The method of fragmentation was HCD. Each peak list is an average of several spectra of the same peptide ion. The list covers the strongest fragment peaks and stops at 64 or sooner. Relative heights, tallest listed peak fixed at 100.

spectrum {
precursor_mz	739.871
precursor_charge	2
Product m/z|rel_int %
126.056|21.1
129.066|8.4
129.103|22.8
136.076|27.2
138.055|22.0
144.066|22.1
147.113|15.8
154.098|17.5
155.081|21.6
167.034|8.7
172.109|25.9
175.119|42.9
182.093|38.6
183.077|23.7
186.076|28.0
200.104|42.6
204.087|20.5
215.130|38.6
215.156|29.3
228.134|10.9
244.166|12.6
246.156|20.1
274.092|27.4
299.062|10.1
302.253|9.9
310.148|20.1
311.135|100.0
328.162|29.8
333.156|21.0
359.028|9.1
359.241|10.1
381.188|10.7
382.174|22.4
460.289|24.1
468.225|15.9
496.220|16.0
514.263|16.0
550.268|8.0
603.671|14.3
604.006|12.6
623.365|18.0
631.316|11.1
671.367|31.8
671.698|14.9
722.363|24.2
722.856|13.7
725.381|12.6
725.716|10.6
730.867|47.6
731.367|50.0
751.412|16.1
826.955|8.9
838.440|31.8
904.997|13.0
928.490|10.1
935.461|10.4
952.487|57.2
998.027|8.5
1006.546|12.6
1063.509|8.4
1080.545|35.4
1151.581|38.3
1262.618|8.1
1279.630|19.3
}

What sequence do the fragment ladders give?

The uncharged mass of the precursor at m/z 739.871 (2+) is 1477.727 Da.

y ions in order from the C-terminus, measured from water plus a proton (19.018):
y1 175.119: +156.101 = R
y2 246.156: +71.037 = A
y3 359.241: +113.085 = L/I
y4 460.289: +101.048 = T
y6 751.412: +291.123 = a mass that would fit Q + Y
y7 838.440: +87.028 = S
y8 952.487: +114.047 = N
y9 1080.545: +128.058 = Q
y10 1151.581: +71.036 = A
y11 1279.630: +128.049 = Q
From the last y ion to the whole peptide (MH+): 199.10 = a mass that would fit A + Q

b ladder, read from the N-terminal end, beginning with a proton (1.007):
b2 200.104: +199.097 = a mass that would fit A + Q
b3 328.162: +128.058 = Q

The steps fix <199.097>QAQNS<291.123>TLAR, where a mass stands for residues that they leave open. Mass does not tell L from I, so L stands for either.

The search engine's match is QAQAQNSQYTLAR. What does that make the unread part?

The gap of 199.097 is QA, calculated 199.096.
The gap of 291.123 is QY, calculated 291.122.
Whole peptide: calculated 1477.727 Da, measured 1477.727.

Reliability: high
Peaks accounted for:
- 136.08: imm(Y)
- 172.11: a2
- 175.12: y1
- 182.09: b2-H2O
- 183.08: b2-NH3
- 200.10: b2
- 246.16: y2
- 310.15: b3-H2O
- 311.14: b3-NH3
- 328.16: b3
- 359.24: y3
- 381.19: b4-H2O
- 382.17: b4-NH3
- 460.29: y4
- 631.32: y11-H2O(2+)
- 730.87: precursor-H2O(2+)
- 731.37: precursor-H2O(2+) isotope
- 751.41: y6
- 838.44: y7
- 935.46: y8-NH3
- 952.49: y8
- 1063.51: y9-NH3
- 1080.55: y9
- 1151.58: y10
- 1262.62: y11-NH3
- 1279.63: y11